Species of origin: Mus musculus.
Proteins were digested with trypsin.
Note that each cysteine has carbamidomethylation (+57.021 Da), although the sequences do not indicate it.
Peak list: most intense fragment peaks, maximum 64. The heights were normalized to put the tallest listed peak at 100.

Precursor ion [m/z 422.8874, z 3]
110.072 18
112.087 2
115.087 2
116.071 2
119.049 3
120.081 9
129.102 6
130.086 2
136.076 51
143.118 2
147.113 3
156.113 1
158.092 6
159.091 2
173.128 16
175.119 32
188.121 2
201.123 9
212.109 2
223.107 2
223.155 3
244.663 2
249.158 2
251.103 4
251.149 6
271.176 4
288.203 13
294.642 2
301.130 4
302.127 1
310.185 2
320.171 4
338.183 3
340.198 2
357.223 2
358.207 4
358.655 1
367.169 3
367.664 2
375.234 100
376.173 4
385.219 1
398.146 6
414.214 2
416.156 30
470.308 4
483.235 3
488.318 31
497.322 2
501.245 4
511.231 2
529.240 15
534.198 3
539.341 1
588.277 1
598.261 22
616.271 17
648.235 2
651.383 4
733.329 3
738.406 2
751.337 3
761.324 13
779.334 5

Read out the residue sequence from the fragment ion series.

From precursor m/z 422.8874 and charge 3+, the neutral mass comes to 1265.640 Da.

y series, C-terminal residue first, counted from water plus a proton (19.018):
y1 175.119: +156.101 = R
y2 288.203: +113.084 = L/I
y3 375.234: +87.031 = S
y4 488.318: +113.084 = L/I
y5 651.383: +163.065 = Y
y6 738.406: +87.023 = S
Gap between the last y ion and the whole peptide (MH+): 528.24 = an unread stretch

The b series is read from the N-terminus and starts from a proton (1.007):
b? 416.156: +415.149 = an unread stretch
b? 529.240: +113.084 = L/I
b? 616.271: +87.031 = S
b? 779.334: +163.063 = Y

Sequence with mass gaps: {415.149}LSYLSLR. Each L may be isoleucine.

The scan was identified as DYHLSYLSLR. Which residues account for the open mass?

DYH weighs 415.149, for the gap of 415.149.
Its calculated mass is 1265.640 Da, and the precursor gives 1265.640.

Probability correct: 99%
Identified fragments: 110.072 (imm(H)), 112.087 (imm(R-NH3)), 136.076 (imm(Y)), 158.092 (y1-NH3), 173.128 (int. LS-CO), 175.119 (y1), 188.121 (y3(2+)), 201.123 (int. LS), 223.155 (int. HL-CO), 244.663 (y4(2+)), 251.103 (a2), 251.149 (int. HL), 271.176 (y2-NH3), 288.203 (y2), 301.130 (int. YH), 320.171 (int. HLS-H2O), 338.183 (int. HLS), 357.223 (y3-H2O), 358.207 (y3-NH3), 375.234 (y3), 398.146 (b3-H2O), 414.214 (int. YHL), 416.156 (b3), 470.308 (y4-H2O), 488.318 (y4), 501.245 (a4), 511.231 (b4-H2O), 529.240 (b4), 588.277 (a5), 598.261 (b5-H2O), 616.271 (b5), 651.383 (y5), 738.406 (y6), 751.337 (a6), 761.324 (b6-H2O), 779.334 (b6)